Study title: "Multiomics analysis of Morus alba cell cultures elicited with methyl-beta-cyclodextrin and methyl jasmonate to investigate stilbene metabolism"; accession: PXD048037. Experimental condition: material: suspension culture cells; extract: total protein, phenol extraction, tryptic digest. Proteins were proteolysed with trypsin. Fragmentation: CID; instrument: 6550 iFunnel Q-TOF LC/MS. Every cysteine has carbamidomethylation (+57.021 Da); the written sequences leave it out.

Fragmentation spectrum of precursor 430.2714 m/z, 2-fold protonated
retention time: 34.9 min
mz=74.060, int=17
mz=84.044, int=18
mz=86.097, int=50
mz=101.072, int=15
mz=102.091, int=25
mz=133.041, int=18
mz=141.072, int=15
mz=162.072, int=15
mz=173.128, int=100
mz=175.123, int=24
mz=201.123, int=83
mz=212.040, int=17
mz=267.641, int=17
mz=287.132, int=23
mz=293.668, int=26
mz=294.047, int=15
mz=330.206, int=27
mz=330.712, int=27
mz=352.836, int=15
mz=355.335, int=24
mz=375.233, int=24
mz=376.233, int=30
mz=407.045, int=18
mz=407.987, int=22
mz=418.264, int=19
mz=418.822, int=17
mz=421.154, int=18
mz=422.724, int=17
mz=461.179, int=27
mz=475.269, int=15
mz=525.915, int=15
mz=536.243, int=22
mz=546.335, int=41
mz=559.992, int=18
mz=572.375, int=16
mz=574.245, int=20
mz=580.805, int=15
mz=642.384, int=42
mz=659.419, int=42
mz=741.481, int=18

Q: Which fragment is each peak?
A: 375.233 y3 +SLR, 546.335 y4 +K[Carbamyl], 659.419 y5 +L, 201.123 b2 +TV, 642.384 y5-NH3, 74.060 a1, 173.128 a2, 86.097 immonium L/I

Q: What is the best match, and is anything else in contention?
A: TVLK[Carbamyl]SLR (0.90)

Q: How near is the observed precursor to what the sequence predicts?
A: The error is -0.5 ppm, given a calculated m/z of 430.2716.

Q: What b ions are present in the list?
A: b2.